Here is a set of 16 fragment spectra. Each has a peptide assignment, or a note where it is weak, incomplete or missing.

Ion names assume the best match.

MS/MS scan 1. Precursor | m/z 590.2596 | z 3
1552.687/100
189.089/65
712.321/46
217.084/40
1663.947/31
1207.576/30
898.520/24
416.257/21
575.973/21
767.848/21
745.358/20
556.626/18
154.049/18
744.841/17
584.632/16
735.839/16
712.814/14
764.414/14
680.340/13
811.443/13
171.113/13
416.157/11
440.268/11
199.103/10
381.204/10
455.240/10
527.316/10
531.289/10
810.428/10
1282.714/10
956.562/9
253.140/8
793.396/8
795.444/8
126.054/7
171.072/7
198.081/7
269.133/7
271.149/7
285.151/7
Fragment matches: 416.257: y3 +QLR, 531.289: y4 +D, 1207.576: y9, 712.321: y11++ +SE, 1552.687: y12 +E, 217.084: b2 +SE, 767.848: y12-H2O++, 189.089: a2, 271.149: internal NR
Leading candidate: SEESENRQMM(+15.99)DQLR (30%); or SEESENRQM(+15.99)MDQLR (20%); or none of these (50%)

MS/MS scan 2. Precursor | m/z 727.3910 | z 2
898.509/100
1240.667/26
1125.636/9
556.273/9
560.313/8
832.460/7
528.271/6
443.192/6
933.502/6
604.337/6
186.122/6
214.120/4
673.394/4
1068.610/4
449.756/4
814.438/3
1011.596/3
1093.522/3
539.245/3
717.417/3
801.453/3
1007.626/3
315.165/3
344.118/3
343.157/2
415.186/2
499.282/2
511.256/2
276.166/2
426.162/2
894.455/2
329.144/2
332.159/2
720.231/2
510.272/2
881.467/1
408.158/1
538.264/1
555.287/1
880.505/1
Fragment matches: none made
Leading candidate: no peptide assigned

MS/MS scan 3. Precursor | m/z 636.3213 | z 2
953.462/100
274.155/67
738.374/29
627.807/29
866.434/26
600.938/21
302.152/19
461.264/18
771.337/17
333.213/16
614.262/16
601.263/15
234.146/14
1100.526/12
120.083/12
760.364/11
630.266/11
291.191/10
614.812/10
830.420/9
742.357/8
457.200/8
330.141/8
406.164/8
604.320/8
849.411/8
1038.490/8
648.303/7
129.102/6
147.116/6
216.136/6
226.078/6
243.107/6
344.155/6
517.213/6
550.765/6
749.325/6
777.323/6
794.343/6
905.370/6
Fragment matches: none made
Leading candidate: unknown

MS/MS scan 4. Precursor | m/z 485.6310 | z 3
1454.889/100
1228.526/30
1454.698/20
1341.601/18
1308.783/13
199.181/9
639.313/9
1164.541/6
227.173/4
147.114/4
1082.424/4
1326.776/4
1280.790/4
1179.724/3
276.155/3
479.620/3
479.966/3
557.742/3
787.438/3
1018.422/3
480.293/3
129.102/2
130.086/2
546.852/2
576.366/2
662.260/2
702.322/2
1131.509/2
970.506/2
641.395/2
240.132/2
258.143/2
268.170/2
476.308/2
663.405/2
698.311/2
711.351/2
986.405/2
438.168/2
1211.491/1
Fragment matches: 147.114: y1 +K, 276.155: y2 +E, 1326.776: y11, 546.852: b9++, 1179.724: b10 +S, 1308.783: b11 +E, 129.102: y1-H2O, 130.086: y1-NH3, 258.143: y2-H2O, 479.620: precursor-H2O+++
Leading candidate: KRLNRPLTLSEK (75%); or none of these (25%)

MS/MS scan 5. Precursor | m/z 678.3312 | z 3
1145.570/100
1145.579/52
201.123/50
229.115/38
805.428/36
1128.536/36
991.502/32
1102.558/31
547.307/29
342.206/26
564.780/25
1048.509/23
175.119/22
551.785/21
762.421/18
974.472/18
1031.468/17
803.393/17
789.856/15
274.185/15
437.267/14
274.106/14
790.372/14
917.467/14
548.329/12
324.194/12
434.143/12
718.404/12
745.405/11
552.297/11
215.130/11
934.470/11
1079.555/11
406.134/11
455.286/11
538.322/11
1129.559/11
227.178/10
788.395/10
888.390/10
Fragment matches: none made
Leading candidate: no peptide assigned

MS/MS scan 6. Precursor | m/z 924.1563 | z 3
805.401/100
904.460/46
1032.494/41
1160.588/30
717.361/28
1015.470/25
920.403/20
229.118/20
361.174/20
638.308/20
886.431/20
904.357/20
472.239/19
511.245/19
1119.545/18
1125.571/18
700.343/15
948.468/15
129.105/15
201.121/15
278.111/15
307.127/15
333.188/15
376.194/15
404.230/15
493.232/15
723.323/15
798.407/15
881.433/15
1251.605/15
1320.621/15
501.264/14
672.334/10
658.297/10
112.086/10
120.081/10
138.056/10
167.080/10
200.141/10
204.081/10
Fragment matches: none made
Leading candidate: unassigned

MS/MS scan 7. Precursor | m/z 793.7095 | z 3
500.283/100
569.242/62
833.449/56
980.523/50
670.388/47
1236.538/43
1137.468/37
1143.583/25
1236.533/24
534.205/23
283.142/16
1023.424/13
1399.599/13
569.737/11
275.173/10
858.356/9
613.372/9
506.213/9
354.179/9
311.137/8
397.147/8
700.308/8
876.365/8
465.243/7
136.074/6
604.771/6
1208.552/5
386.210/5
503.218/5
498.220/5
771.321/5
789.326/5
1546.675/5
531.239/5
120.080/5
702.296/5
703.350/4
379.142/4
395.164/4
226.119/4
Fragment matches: none made
Leading candidate: unidentified

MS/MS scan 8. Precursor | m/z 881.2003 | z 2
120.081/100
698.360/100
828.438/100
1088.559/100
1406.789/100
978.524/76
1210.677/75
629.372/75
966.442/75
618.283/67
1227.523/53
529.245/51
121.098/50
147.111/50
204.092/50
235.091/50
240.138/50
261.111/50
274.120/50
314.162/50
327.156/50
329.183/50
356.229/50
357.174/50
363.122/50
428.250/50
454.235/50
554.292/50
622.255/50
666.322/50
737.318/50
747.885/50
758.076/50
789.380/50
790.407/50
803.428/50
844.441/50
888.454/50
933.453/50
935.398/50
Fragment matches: none made
Leading candidate: unassigned

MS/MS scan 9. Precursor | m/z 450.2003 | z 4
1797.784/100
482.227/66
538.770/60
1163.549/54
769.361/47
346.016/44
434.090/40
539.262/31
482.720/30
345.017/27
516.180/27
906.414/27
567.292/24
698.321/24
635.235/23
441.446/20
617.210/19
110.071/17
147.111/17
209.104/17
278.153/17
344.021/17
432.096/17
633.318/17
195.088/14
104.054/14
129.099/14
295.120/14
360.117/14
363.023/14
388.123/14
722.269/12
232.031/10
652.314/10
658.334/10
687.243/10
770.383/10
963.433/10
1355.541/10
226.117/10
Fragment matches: none made
Leading candidate: no confident match

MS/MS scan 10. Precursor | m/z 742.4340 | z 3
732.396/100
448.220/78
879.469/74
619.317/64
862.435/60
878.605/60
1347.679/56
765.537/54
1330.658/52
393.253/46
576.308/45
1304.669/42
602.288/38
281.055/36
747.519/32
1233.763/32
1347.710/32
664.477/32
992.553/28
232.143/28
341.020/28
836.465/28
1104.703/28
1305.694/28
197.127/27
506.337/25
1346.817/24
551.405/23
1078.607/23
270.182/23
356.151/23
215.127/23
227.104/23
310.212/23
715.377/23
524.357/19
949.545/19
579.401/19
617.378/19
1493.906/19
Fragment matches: none made
Leading candidate: unidentified

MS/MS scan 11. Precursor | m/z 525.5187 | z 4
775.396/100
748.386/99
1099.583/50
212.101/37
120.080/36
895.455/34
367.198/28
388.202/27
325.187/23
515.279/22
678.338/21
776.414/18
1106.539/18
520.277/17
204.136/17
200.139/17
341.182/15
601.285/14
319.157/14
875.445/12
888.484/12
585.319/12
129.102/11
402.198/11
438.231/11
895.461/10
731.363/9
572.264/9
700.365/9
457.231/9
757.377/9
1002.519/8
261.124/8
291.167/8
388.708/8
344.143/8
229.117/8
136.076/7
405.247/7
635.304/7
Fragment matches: none made
Leading candidate: no confident match

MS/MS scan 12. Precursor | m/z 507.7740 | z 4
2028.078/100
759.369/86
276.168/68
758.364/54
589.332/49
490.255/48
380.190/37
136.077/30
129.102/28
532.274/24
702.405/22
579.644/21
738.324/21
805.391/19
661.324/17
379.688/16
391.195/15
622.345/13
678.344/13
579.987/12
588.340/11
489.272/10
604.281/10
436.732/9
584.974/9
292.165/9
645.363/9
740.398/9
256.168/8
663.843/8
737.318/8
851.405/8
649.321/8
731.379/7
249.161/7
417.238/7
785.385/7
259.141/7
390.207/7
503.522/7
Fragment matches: none made
Leading candidate: no reliable match

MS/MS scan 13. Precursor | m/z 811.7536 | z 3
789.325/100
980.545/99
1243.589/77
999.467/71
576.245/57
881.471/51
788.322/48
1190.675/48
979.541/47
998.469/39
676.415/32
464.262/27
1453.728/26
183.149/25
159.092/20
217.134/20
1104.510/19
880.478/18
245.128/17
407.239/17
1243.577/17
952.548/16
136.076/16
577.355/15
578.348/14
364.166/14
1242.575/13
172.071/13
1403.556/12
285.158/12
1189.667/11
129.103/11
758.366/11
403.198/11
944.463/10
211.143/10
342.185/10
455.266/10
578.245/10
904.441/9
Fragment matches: none made
Leading candidate: unknown

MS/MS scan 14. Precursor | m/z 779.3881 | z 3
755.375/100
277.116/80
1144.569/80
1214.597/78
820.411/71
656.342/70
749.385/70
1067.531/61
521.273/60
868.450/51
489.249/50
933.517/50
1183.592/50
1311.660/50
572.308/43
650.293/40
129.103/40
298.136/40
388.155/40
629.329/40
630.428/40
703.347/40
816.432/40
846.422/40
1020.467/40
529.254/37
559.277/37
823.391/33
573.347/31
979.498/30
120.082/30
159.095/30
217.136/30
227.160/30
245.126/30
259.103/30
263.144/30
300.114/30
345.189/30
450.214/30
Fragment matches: none made
Leading candidate: no peptide assigned

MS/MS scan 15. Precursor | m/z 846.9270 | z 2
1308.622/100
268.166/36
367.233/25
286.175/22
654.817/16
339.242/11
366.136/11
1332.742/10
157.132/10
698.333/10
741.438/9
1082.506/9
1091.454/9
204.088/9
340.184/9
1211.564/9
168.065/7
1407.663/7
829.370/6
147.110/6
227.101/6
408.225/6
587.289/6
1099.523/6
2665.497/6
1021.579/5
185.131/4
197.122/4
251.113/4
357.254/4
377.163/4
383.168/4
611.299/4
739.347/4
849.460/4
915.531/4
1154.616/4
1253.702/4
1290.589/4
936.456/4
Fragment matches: none made
Leading candidate: not identified

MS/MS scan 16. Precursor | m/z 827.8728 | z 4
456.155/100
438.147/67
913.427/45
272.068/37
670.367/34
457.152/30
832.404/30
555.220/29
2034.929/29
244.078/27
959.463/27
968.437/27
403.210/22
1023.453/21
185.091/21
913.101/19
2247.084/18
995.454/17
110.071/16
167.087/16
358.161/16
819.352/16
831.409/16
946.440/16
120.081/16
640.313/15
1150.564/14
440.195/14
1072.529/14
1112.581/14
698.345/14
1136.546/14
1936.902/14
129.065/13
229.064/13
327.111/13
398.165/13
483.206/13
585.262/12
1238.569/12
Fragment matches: 585.262: y4, 1023.453: y7 +QYF, 1136.546: y8 +I, 968.437: y15++, 2034.929: y16 +V, 2247.084: y18 +LV, 272.068: b2 +(-17.03)-QC(+57.02), 358.161: y5-NH3++, 959.463: y7-CH4SO, 456.155: b4-H2O, 555.220: b5-H2O, 244.078: a2, 110.071: imm. H, 120.081: imm. F
Leading candidate: (-17.03)-QC(+57.02)TTVNMEDLVVAHHEMGHIQYFM(+15.99)QYK (90%)

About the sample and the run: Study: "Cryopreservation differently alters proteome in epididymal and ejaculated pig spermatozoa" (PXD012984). The origin of the sample is Sus scrofa domesticus. The study compares the proteome of fresh and frozen-thawed boar spermatozoa taken from the cauda epididymis and from the ejaculate of the same boars, which differ in how well they survive freezing. Four sperm sources (fresh and frozen-thawed, epididymal and ejaculated) were quantified by SWATH with three technical replicates each. Experimental condition: material: spermatozoa. Digestion was done with trypsin. Acquired on TripleTOF 5600.